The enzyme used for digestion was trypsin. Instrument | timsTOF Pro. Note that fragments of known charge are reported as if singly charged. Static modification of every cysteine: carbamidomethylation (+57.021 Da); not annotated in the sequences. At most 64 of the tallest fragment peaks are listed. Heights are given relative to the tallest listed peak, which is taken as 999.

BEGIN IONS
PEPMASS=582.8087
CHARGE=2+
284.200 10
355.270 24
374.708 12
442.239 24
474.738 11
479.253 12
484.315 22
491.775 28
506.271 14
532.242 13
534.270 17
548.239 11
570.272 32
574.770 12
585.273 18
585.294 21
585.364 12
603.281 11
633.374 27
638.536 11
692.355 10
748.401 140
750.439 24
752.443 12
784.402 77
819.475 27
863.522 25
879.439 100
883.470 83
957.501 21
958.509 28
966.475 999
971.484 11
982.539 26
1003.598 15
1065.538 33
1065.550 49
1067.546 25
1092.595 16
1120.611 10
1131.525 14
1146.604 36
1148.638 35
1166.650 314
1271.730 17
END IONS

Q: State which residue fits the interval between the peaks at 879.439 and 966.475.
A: The step is 87.036; serine (S) has residue mass 87.032 and matches it.

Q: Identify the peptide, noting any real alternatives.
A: VVSMDK[hydroxyisobutyryl]MLR (90%)

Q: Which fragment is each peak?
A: 374.708 = y(5)++, 474.738 = y(7)-H2O++, 532.242 = b(5)+, 548.239 = internal-SMDK[hydroxyisobutyryl], 633.374 = y(4)+, 748.401 = y(5)+, 879.439 = y(6)+, 966.475 = y(7)+, 1065.538 = y(8)+

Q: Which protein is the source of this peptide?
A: Murinoglobulin-1 (Mug1, P28665), residues 148 to 156.

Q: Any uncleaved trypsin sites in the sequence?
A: Missed cleavages: none.

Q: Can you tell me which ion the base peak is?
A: mz=966.475; ion=y(7)+; description=the last 7 residues (SMDKMLR), charge 1+

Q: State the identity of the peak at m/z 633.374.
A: Peak m/z 633.374 -> y(4)+: the last 4 residues (KMLR), charge 1+.